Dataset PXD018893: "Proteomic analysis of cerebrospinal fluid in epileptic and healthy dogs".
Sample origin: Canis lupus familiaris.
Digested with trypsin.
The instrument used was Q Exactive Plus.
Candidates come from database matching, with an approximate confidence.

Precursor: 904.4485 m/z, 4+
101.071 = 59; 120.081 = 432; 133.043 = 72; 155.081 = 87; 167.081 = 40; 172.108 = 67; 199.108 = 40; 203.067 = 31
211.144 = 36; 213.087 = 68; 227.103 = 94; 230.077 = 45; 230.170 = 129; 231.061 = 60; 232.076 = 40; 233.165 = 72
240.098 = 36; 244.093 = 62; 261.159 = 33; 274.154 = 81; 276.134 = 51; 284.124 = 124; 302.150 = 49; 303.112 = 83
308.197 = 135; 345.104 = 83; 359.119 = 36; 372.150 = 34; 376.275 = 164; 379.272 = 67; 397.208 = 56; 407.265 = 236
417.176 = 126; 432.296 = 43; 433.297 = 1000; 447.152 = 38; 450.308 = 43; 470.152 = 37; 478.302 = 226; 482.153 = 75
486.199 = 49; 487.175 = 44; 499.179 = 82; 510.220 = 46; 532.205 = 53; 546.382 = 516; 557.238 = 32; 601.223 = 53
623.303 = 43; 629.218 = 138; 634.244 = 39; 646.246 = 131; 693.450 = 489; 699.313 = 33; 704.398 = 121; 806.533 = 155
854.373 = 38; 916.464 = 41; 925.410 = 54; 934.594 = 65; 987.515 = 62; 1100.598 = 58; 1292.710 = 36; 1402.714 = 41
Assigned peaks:
101.071,Q immonium
120.081,F immonium
133.043,C(cam) immonium
155.081,internal PG
199.108,internal PE-28
203.067,a2
211.144,internal PL
213.087,internal PD
227.103,internal PE
230.077,internal DN
230.170,intact tag
231.061,b2
232.076,internal C(cam)A
233.165,internal LF-28
244.093,internal QD
261.159,internal LF
276.134,internal FQ
284.124,internal PDA
302.150,internal PGF
303.112,internal C(cam)AA
308.197,internal PPL
345.104,b3
359.119,internal DNE
372.150,internal NEQ
376.275,y1
397.208,internal VAPE
407.265,internal PPLV
433.297,y2
478.302,internal PPLVA
482.153,b5-17
487.175,internal QDNE
499.179,b5
510.220,internal PEPDA
546.382,y3
557.238,internal PDALC(cam)
623.303,internal PEPDAL
629.218,b6-17
646.246,b6
693.450,y4
806.533,y5
934.594,y6
1292.710,y9
Suggested sequence: DDNPGFPPLVAPEPDALC(cam)AAFQDNEQLFLGK(tmt) [fairly high, 90%]
Modified residues: carbamidomethylation on C18 and a TMT 6/10/11-plex tag on K31
Error: +1.3 ppm
Explained intensity: 82%
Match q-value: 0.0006
Source protein: Albumin (ALB, P49822)
Location: 131-161